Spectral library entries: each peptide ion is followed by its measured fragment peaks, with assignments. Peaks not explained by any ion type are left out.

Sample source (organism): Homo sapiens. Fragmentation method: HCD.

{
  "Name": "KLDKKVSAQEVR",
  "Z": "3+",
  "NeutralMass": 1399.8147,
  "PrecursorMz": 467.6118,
  "peak_mz": [101.107,131.081,159.077,175.118,242.186,244.128,257.144,257.195,274.186,298.690,307.203,347.736,348.223,356.737,357.212,372.222,391.738,400.253,403.228,427.257,435.771,458.762,461.610,461.934,471.289,485.304,522.808,531.286,555.809,564.322,580.322,602.322,613.400,627.858,636.864,671.342,689.354,788.421,916.517],
  "rel_int": [3,3,3,12,3,7,4,6,29,11,6,4,12,11,11,5,3,4,13,4,6,10,13,100,5,11,34,30,5,9,42,29,9,5,71,4,83,42,17],
  "annotation": ["a1","internal-SA-CO","internal-SA","y1","b2","internal-DK","y4-H2O(2+)","internal-KK","y2","b5-NH3(2+)","b5(2+)","b6-H2O(2+)","b6-NH3(2+)","b6(2+)","b3","internal-DKK","b7-NH3(2+)","b7(2+)","y3","b8-NH3(2+)","b8(2+)","y8(2+)","precursor-H2O(3+)","precursor-NH3(3+)","internal-DKKV","b4","y9(2+)","y4","b10-NH3(2+)","b10(2+)","y10(2+)","y5","b5","y11-H2O(2+)","y11(2+)","y6-H2O","y6","y7","y8"]
}
Confidence: 99%

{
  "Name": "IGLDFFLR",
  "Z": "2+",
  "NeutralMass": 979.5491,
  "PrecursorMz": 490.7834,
  "peak_mz": [120.081,143.118,171.113,175.119,201.124,229.118,263.104,271.177,286.140,288.204,399.223,418.247,435.272,582.341,697.368,810.452,849.456,850.450,867.474],
  "rel_int": [4,7,15,10,1,3,1,3,5,4,2,3,10,46,48,25,2,2,100],
  "annotation": ["imm F","a2","b2","y1","internal-LD-CO","internal-LD","internal-DF","y2-NH3","internal-GLD","y2","b4","y3-NH3","y3","y4","y5","y6","y7-H2O","y7-NH3","y7"]
}
Confidence: 99%

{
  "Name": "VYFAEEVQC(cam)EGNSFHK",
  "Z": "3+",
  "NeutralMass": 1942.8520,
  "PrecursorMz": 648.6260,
  "peak_mz": [101.071,102.055,120.081,136.076,147.113,191.118,201.087,219.113,228.134,235.144,259.092,263.139,283.144,284.171,311.138,330.129,348.155,410.207,429.196,477.198,518.271,544.730,545.224,553.737,603.272,658.786,667.793,689.336,723.308,723.810,732.314,739.326,767.832,800.366,818.379,832.856,841.367,922.900,923.401,961.384,978.410,1088.455,1089.443,1106.467,1205.534,1334.582,1463.619],
  "rel_int": [4,3,20,71,9,8,8,16,5,100,9,48,9,9,5,14,9,7,6,18,6,5,9,6,8,4,8,19,7,8,13,6,31,3,14,6,49,9,11,4,40,5,17,28,16,7,4],
  "annotation": ["imm Q","imm E","imm F","imm Y","y1","internal-FA-CO","internal-AE","internal-FA","internal-VQ","a2","internal-EE","b2","internal-YF-CO","y2","internal-YF","internal-AEE","internal-FAE","b3","internal-AEEV","internal-FAEE","y4","y9-H2O(2+)","y9-NH3(2+)","y9(2+)","y10(2+)","y11-H2O(2+)","y11(2+)","y6","y12-H2O(2+)","y12-H2O(2+) iso1","y12(2+)","b6","y13(2+)","y7-H2O","y7","y14-NH3(2+)","y14(2+)","y15(2+)","y15(2+) iso1","y8-NH3","y8","y9-H2O","y9-NH3","y9","y10","y11","y12"]
}
Confidence: 99%